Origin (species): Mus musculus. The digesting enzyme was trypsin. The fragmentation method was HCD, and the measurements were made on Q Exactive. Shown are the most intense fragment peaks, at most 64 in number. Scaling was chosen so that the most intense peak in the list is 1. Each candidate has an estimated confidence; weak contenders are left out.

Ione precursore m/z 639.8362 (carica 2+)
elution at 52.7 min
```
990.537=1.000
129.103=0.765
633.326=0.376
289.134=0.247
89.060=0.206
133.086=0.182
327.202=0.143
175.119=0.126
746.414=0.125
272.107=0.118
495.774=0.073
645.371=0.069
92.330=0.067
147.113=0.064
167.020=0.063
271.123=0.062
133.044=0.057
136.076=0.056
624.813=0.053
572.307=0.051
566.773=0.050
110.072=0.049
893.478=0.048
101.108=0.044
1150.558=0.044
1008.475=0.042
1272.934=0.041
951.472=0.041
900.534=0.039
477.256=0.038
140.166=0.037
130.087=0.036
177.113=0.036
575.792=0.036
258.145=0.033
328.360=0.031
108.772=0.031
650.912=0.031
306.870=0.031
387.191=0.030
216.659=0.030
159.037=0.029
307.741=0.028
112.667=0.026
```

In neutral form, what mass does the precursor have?
Computed: 1277.658 Da. Method: (m/z − 1.00728) × 2.

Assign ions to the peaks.
y1 = 175.119, y6 = 645.371, y7 = 746.414, y8 = 893.478, y9 = 990.537, y9²⁺ = 495.774, y10 = 1150.558, y10²⁺ = 575.792, b2 = 289.134, y10-H2O²⁺ = 566.773, b2-H2O = 271.123, b2-NH3 = 272.107, a1 = 101.108, immonium C(cam) = 133.044

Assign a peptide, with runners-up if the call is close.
{"KC(+57.02)PFTGNVSIR": "confident"}